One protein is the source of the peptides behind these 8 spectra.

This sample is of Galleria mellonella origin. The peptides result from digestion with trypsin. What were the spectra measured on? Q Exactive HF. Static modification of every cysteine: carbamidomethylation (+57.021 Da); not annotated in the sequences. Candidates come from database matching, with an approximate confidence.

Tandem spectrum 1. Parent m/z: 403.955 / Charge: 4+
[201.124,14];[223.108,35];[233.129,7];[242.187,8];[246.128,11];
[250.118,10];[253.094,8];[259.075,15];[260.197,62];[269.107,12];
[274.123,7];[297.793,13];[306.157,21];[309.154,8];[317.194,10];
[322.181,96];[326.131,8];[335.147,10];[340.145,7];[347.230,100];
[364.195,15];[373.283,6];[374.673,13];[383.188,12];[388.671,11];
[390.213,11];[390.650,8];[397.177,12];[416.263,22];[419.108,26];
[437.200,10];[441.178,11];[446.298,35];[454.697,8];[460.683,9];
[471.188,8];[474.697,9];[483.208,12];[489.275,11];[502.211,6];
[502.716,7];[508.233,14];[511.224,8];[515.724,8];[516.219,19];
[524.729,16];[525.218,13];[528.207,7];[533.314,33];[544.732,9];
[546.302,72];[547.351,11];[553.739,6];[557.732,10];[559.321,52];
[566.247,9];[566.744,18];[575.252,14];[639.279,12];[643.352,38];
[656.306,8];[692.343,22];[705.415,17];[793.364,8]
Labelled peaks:
* 260.197 = y2 +LK
* 347.230 = y3 +S
* 446.298 = y4 +V
* 547.351 = y5 +T
* 705.415 = y7 +GT
* 656.306 = b6
* 793.364 = b7 +H
* 454.697 = b8^2+ +D
* 483.208 = b9^2+ +G
* 242.187 = y2-H2O
* 306.157 = b3-NH3
* 437.200 = b4-NH3
* 508.233 = b5-NH3
* 639.279 = b6-NH3
* 388.671 = b7-NH3^2+
* 474.697 = b9-NH3^2+
* 524.729 = b10-H2O^2+
* 525.218 = b10-NH3^2+
* 575.252 = b11-H2O^2+
* 326.131 = int(GHM)
* 340.145 = int(HMA)
* 471.188 = int(HMAM)
Rank 1: KGHMAMHDGTTVSLK - firm, 99%

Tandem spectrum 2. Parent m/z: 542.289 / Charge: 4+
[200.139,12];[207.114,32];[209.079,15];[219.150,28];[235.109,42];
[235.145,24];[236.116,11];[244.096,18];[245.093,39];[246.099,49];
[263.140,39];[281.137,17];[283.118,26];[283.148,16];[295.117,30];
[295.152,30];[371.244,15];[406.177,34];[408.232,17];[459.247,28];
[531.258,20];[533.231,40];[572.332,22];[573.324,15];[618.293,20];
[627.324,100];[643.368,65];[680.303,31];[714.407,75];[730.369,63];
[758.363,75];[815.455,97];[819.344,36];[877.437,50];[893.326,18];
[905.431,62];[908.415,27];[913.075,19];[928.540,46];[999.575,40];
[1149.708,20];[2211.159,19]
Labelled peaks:
* 459.247 = y3 +FHR
* 572.332 = y4 +I
* 643.368 = y5 +A
* 714.407 = y6 +A
* 815.455 = y7 +T
* 408.232 = y7^2+
* 928.540 = y8 +L
* 999.575 = y9 +A
* 627.324 = b6
* 758.363 = b7 +M
* 905.431 = b8 +F
* 295.152 = y2-NH3
* 371.244 = a3
* 730.369 = a7
* 877.437 = a8
* 207.114 = int(YA-CO)
* 235.109 = int(YA)
* 235.145 = int(VY-CO)
* 263.140 = int(VY)
Rank 1: ERINGGMFVYALTAAIFHR - firm, 99%

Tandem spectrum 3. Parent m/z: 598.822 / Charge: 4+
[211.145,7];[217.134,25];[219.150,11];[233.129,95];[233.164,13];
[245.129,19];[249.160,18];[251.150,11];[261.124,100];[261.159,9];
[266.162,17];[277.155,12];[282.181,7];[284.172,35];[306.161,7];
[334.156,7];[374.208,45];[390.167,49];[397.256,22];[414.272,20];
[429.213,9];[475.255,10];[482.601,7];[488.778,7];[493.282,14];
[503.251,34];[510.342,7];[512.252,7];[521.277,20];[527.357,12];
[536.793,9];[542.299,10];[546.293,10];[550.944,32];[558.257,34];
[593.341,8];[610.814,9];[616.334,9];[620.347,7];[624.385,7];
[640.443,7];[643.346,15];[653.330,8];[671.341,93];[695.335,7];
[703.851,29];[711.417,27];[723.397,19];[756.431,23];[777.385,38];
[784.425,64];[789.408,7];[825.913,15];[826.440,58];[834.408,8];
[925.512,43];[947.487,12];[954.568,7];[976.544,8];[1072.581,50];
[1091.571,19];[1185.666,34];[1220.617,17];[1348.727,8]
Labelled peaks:
* 284.172 = y2 +HK
* 397.256 = y3 +L
* 510.342 = y4 +I
* 624.385 = y5 +N
* 711.417 = y6 +S
* 826.440 = y7 +D
* 925.512 = y8 +V
* 1072.581 = y9 +F
* 536.793 = y9^2+
* 1185.666 = y10 +L
* 593.341 = y10^2+
* 1348.727 = y11 +Y
* 723.397 = y12^2+ +P
* 482.601 = y12^3+
* 1091.571 = y18^2+
* 211.145 = b2 +IP
* 282.181 = b3 +A
* 542.299 = b5 +PY
* 671.341 = b6 +E
* 784.425 = b7 +I
* 947.487 = b8 +Y
* 266.162 = y2-H2O
* 653.330 = b6-H2O
* 643.346 = a6
* 756.431 = a7
* 374.208 = int(IYP)
* 390.167 = int(PYE)
* 429.213 = int(PAPY)
* 475.255 = int(LFVD)
* 503.251 = int(PYEI)
* 521.277 = int(PYLF)
* 558.257 = int(PAPYE)
* 620.347 = int(PYLFV)
Rank 1: IPAPYEIYPYLFVDSNILHK - firm, 99%

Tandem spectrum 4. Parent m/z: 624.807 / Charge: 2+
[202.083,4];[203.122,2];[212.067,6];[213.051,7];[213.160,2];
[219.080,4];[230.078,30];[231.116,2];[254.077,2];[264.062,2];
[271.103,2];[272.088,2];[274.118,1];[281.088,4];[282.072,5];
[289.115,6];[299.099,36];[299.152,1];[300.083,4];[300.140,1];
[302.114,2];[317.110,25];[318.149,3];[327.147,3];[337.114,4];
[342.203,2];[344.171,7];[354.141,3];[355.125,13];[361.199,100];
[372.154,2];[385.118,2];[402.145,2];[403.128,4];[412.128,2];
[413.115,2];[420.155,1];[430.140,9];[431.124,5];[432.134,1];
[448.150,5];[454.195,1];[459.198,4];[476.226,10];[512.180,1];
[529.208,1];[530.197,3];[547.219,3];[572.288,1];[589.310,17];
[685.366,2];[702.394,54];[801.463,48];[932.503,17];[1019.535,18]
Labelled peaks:
* 361.199 = y2 +WR
* 476.226 = y3 +D
* 589.310 = y4 +I
* 702.394 = y5 +I
* 801.463 = y6 +V
* 932.503 = y7 +M
* 1019.535 = y8 +S
* 230.078 = b2 +DN
* 317.110 = b3 +S
* 448.150 = b4 +M
* 547.219 = b5 +V
* 344.171 = y2-NH3
* 459.198 = y3-NH3
* 572.288 = y4-NH3
* 685.366 = y5-NH3
* 212.067 = b2-H2O
* 213.051 = b2-NH3
* 299.099 = b3-H2O
* 300.083 = b3-NH3
* 430.140 = b4-H2O
* 431.124 = b4-NH3
* 529.208 = b5-H2O
* 530.197 = b5-NH3
* 202.083 = a2
* 289.115 = a3
* 420.155 = a4
* 203.122 = int(MV-CO)
* 213.160 = int(VI)
* 219.080 = int(SM)
* 231.116 = int(MV)
* 274.118 = int(DW-CO)
* 300.140 = int(SMV-H2O)
* 302.114 = int(DW)
* 318.149 = int(SMV)
* 342.203 = int(IID)
Rank 1: DNSMVIIDWR - firm, 99%

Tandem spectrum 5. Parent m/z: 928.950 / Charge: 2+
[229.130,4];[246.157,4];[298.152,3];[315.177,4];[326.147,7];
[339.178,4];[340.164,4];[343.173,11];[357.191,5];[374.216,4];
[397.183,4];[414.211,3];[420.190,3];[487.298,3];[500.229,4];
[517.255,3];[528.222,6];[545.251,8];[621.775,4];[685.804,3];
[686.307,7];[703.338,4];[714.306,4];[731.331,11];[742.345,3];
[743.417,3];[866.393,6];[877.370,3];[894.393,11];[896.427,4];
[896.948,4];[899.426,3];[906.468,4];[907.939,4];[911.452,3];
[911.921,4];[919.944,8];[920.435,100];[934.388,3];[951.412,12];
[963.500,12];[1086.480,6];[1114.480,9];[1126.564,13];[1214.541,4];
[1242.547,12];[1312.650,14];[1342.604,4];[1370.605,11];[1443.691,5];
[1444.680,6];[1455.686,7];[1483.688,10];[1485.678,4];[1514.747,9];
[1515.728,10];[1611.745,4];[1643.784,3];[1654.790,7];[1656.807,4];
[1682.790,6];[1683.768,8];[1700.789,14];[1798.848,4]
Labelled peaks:
* 246.157 = y2 +AR
* 374.216 = y3 +Q
* 487.298 = y4 +L
* 743.417 = y6 +QQ
* 906.468 = y7 +Y
* 963.500 = y8 +G
* 1126.564 = y9 +Y
* 1312.650 = y10 +W
* 1443.691 = y11 +M
* 1643.784 = y13 +EA
* 1700.789 = y14 +G
* 343.173 = b3 +RGE
* 414.211 = b4 +A
* 545.251 = b5 +M
* 731.331 = b6 +W
* 894.393 = b7 +Y
* 951.412 = b8 +G
* 1114.480 = b9 +Y
* 1242.547 = b10 +Q
* 621.775 = b10^2+
* 1370.605 = b11 +Q
* 685.804 = b11^2+
* 1483.688 = b12 +L
* 742.345 = b12^2+
* 1611.745 = b13 +Q
* 1682.790 = b14 +A
* 229.130 = y2-NH3
* 357.191 = y3-NH3
* 1683.768 = y14-NH3
* 326.147 = b3-NH3
* 397.183 = b4-NH3
* 528.222 = b5-NH3
* 714.306 = b6-NH3
* 877.370 = b7-NH3
* 934.388 = b8-NH3
* 315.177 = a3
* 517.255 = a5
* 703.338 = a6
* 1086.480 = a9
* 1214.541 = a10
* 1342.604 = a11
* 1455.686 = a12
* 1654.790 = a14
* 919.944 = precursor-H2O^2+
* 920.435 = precursor-NH3^2+
* 420.190 = int(YQQ)
Rank 1: RGEAMWYGYQQLQAR - firm, 99%

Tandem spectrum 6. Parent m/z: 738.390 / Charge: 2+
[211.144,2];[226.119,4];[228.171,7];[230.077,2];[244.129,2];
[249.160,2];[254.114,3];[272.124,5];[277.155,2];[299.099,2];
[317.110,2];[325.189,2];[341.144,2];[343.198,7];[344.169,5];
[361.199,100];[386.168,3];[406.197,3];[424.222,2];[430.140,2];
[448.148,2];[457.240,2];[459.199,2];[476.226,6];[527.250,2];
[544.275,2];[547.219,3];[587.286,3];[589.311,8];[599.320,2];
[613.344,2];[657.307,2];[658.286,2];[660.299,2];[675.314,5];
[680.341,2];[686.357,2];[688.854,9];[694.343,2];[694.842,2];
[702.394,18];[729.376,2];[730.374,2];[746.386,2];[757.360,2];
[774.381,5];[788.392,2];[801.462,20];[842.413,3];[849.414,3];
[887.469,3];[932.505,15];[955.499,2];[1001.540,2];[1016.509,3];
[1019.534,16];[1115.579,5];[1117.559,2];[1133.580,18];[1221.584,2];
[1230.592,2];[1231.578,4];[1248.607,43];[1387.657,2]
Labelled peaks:
* 361.199 = y2 +WR
* 476.226 = y3 +D
* 589.311 = y4 +I
* 702.394 = y5 +I
* 801.462 = y6 +V
* 932.505 = y7 +M
* 1019.534 = y8 +S
* 1133.580 = y9 +N
* 1248.607 = y10 +D
* 688.854 = y11^2+ +K
* 228.171 = b2 +VK
* 343.198 = b3 +D
* 457.240 = b4 +N
* 544.275 = b5 +S
* 675.314 = b6 +M
* 774.381 = b7 +V
* 887.469 = b8 +I
* 1115.579 = b10 +ID
* 344.169 = y2-NH3
* 459.199 = y3-NH3
* 1230.592 = y10-H2O
* 1231.578 = y10-NH3
* 680.341 = y11-NH3^2+
* 211.144 = b2-NH3
* 325.189 = b3-H2O
* 527.250 = b5-NH3
* 657.307 = b6-H2O
* 658.286 = b6-NH3
* 757.360 = b7-NH3
* 746.386 = a7
* 230.077 = int(DN)
* 244.129 = int(KD)
* 299.099 = int(DNS-H2O)
* 317.110 = int(DNS)
* 448.148 = int(DNSM)
Rank 1: VKDNSMVIIDWR - firm, 99%

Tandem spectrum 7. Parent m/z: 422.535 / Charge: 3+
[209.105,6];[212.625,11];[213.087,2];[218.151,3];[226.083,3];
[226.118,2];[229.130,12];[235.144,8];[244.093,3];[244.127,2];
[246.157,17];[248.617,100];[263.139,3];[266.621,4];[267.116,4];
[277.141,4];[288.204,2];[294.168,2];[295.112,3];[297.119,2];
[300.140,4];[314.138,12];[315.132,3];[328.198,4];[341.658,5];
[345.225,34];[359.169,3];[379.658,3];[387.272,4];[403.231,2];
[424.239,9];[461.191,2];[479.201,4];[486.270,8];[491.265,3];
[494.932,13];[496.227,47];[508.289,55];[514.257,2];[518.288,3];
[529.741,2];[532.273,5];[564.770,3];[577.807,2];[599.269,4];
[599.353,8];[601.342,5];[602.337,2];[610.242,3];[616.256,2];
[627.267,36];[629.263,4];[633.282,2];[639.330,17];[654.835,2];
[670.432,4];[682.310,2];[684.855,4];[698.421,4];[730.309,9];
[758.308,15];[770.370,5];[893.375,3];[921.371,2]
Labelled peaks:
* 246.157 = y2 +AR
* 345.225 = y3 +V
* 508.289 = y4 +Y
* 639.330 = y5 +M
* 770.370 = y6 +M
* 564.770 = y9^2+ +RSD
* 294.168 = b2 +HR
* 496.227 = b4 +SD
* 248.617 = b4^2+
* 627.267 = b5 +M
* 314.138 = b5^2+
* 758.308 = b6 +M
* 379.658 = b6^2+
* 921.371 = b7 +Y
* 461.191 = b7^2+
* 229.130 = y2-NH3
* 328.198 = y3-NH3
* 491.265 = y4-NH3
* 277.141 = b2-NH3
* 479.201 = b4-NH3
* 610.242 = b5-NH3
* 599.269 = a5
* 730.309 = a6
* 893.375 = a7
* 235.144 = int(YV-CO)
* 263.139 = int(YV)
* 267.116 = int(MY-CO)
* 295.112 = int(MY)
* 359.169 = int(RSD)
Rank 1: HRSDMMYVAR - firm, 99%

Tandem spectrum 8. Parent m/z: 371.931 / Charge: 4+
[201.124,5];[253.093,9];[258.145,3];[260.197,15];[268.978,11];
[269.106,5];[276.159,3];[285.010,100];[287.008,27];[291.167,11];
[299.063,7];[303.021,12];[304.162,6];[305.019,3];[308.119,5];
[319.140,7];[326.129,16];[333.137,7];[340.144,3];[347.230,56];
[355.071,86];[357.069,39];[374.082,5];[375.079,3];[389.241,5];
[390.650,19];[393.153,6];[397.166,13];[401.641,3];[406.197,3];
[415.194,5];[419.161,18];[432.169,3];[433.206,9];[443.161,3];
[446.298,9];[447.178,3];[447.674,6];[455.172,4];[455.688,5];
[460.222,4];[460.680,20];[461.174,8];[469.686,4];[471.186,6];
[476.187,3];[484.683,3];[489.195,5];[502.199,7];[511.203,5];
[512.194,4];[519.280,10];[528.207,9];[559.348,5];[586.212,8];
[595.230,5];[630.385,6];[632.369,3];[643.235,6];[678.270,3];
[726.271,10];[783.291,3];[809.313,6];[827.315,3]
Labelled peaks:
* 260.197 = y2 +LK
* 347.230 = y3 +S
* 446.298 = y4 +V
* 326.129 = b3 +GHM
* 397.166 = b4 +A
* 528.207 = b5 +M
* 333.137 = b6^2+ +H
* 390.650 = b7^2+ +D
* 419.161 = b8^2+ +G
* 469.686 = b9^2+ +T
* 630.385 = y6-H2O
* 308.119 = b3-H2O
* 460.680 = b9-H2O^2+
* 511.203 = b10-H2O^2+
* 340.144 = int(HMA)
* 455.172 = int(AMHD)
* 471.186 = int(HMAM)
Rank 1: GHMAMHDGTTVSLK - firm, 99%

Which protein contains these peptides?
Basic juvenile hormone-suppressible protein 1 (LOC113509921, A0A6J1WF64).

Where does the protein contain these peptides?
ERINGGMFVYALTAAIFHR (140-158), IPAPYEIYPYLFVDSNILHK (166-185), VKDNSMVIIDWR (208-219), DNSMVIIDWR (210-219), RGEAMWYGYQQLQAR (268-282), KGHMAMHDGTTVSLK (354-368), GHMAMHDGTTVSLK (355-368), HRSDMMYVAR (500-509).

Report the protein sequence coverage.
A total of 91 of 752 residues (12%).